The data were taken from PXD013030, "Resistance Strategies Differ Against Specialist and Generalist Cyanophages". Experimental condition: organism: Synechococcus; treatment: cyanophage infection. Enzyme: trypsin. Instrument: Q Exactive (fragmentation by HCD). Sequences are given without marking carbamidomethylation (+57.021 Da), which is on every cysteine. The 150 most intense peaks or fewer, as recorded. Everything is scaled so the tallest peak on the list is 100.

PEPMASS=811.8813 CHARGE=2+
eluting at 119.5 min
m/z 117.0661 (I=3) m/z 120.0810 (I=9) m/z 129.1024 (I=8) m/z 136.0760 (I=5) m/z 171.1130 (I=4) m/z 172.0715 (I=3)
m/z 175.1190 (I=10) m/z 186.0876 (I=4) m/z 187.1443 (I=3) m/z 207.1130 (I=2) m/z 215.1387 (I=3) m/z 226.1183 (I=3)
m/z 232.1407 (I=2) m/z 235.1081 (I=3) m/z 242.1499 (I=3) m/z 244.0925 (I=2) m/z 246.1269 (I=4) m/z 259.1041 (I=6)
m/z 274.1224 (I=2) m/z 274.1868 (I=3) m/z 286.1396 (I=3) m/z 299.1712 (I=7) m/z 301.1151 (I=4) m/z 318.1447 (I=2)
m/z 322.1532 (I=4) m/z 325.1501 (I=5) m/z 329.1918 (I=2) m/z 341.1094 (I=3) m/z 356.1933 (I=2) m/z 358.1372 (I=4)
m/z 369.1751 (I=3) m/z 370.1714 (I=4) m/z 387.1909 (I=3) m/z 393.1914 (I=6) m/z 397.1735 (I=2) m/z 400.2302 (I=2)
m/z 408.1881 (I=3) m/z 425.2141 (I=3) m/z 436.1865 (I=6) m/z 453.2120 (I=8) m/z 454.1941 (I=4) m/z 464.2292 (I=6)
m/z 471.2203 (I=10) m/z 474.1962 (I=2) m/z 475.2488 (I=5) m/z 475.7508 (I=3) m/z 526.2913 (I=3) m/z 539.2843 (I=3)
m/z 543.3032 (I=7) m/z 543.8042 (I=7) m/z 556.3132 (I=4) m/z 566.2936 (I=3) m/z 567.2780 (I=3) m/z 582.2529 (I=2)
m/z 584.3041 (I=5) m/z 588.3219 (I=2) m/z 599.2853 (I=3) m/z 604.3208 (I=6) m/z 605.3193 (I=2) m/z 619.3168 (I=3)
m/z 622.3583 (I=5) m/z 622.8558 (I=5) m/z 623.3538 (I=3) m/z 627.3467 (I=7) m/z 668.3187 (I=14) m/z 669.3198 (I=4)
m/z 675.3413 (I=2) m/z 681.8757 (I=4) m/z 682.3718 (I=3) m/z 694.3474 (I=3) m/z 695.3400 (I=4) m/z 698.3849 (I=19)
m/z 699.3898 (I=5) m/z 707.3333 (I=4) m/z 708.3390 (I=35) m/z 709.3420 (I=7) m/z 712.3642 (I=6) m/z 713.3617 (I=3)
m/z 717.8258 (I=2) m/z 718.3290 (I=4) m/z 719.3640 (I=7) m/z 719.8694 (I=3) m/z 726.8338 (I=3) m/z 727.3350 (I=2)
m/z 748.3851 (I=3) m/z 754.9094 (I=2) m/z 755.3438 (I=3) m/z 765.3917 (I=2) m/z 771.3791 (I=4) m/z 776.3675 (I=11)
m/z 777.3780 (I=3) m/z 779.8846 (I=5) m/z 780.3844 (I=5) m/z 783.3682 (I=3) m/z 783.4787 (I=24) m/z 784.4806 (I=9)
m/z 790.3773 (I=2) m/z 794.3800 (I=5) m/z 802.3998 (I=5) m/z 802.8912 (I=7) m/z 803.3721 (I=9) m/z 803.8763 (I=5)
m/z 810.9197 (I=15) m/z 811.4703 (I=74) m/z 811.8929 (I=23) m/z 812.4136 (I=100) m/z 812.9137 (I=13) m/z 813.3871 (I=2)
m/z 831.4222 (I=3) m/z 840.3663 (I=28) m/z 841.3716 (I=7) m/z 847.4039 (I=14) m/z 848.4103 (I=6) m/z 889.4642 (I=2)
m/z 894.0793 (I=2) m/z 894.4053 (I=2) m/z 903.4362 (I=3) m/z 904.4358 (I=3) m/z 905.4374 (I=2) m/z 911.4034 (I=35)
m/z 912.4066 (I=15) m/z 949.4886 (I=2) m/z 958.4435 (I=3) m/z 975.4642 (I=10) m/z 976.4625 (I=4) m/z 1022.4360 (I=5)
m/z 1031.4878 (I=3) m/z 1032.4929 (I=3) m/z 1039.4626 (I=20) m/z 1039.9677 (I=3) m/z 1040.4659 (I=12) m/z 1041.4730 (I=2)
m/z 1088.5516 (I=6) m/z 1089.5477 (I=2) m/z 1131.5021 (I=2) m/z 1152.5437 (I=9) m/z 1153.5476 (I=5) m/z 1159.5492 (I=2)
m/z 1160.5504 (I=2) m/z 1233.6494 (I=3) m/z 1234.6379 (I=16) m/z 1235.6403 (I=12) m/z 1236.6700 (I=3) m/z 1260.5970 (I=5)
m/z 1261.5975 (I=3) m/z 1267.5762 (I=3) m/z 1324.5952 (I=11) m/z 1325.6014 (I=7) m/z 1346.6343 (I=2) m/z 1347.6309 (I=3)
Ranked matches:
1. LGQGDLQAGDGFAAM(ox)R (99%)
PTMs: oxidation on M15
Molecular formula: C67H107N21O24S
Calculated monoisotopic mass: 1621.7519 Da
Error: -2.3 ppm
Share of listed intensity explained: 41%
Bond coverage: 13 of 15
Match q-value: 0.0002
Measured neutral mass: 1621.748 Da
Order not fixed by the main ion series: G9-D10, G11-F12
Fragment ions:
imm F: 120.0810
b2: 171.1130
y1: 175.1190
internal GQ: 186.0876
internal LQ: 242.1499
internal AGD: 244.0925
internal GDL: 286.1396
b3: 299.1712
internal QGD: 301.1151
y2: 322.1532
y3-CH4SO: 329.1918
b4: 356.1933
internal GQGD: 358.1372
y3: 393.1914
y4-CH4SO: 400.2302
b5-H2O: 453.2120
b5-NH3: 454.1941
y4: 464.2292
b5: 471.2203
a6: 556.3132
b6-H2O: 566.2936
b6-NH3: 567.2780
b6: 584.3041
y6-CH4SO: 604.3208
y6-CH4SO isotope: 605.3193
y6: 668.3187
y6 isotope: 669.3198
b7-H2O: 694.3474
b7-NH3: 695.3400
b7: 712.3642
b7 isotope: 713.3617
y14-H2O++: 717.8258
y14-H2O++ isotope: 718.3290
y14++: 726.8338
y14++ isotope: 727.3350
y15++: 755.3438
b8-H2O: 765.3917
y8-CH4SO: 776.3675
y8-CH4SO isotope: 777.3780
precursor-CH4SO++: 779.8846
precursor-CH4SO++ isotope: 780.3844
precursor-NH3++: 803.3721
precursor-NH3++ isotope: 803.8763
y8: 840.3663
y8 isotope: 841.3716
y9-CH4SO: 847.4039
y9-CH4SO isotope: 848.4103
y9: 911.4034
y9 isotope: 912.4066
y10-CH4SO: 975.4642
y10-CH4SO isotope: 976.4625
y10-NH3: 1022.4360
y10: 1039.4626
y10 isotope: 1040.4659
y10 2nd isotope: 1041.4730
y11-CH4SO: 1088.5516
y11-CH4SO isotope: 1089.5477
y11: 1152.5437
y11 isotope: 1153.5476
y13-CH4SO: 1260.5970
y13-CH4SO isotope: 1261.5975
y12: 1267.5762
y13: 1324.5952
y13 isotope: 1325.6014